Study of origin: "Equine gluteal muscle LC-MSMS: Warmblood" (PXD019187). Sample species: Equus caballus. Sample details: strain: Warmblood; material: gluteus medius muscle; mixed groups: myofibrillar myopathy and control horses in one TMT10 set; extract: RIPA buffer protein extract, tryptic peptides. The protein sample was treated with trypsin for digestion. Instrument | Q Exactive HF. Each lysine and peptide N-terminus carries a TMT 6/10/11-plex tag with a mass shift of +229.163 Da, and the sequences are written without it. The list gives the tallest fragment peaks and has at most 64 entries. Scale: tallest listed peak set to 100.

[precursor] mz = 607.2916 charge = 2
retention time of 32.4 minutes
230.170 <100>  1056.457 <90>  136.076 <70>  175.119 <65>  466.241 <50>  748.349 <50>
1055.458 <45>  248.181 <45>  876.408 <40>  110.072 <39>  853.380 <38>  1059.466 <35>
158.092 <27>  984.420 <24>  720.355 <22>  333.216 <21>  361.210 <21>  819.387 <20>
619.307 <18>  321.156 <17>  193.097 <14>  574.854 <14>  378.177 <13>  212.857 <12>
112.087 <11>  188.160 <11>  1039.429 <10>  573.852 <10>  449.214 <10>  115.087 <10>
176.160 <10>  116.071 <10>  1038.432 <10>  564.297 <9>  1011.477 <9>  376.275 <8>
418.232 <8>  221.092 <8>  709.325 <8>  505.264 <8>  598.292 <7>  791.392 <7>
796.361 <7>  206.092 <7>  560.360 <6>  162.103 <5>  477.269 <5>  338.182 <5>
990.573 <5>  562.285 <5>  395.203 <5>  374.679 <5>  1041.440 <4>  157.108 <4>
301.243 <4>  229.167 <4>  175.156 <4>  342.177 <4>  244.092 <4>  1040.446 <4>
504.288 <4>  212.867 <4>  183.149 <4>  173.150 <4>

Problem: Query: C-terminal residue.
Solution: It is arginine (R).

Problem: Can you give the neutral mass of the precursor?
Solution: Taking the proton mass 1.00728 off the m/z and then multiplying by 2 gives 1212.569 Da.

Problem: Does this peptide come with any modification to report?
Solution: The answer is no.

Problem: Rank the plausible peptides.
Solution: {"MGSGGEAGYR": "99%"}

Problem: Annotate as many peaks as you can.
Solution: imm. R-NH3 = 112.087; imm. Y = 136.076; y1-H2O+ = 157.108; y1-NH3+ = 158.092; y1+ = 175.119; int(GY-CO) = 193.097; int(GY) = 221.092; tag ion = 230.170; int(GGE) = 244.092; y2-NH3+ = 321.156; a1+ = 333.216; y2+ = 338.182; b1+ = 361.210; y3-NH3+ = 378.177; y3+ = 395.203; b2+ = 418.232; y4-NH3+ = 449.214; y4+ = 466.241; a3+ = 477.269; b3+ = 505.264; b4+ = 562.285; p-H2O++ = 598.292; b5+ = 619.307; y7+ = 709.325; a6+ = 720.355; b6+ = 748.349; a7+ = 791.392; y8+ = 796.361; b7+ = 819.387; y9+ = 853.380; b8+ = 876.408

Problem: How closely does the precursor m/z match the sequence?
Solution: theoretical_mz=607.2953; error=-6.1 ppm.

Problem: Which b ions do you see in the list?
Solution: b1, b2, b3, b4, b5, b6, b7 and b8.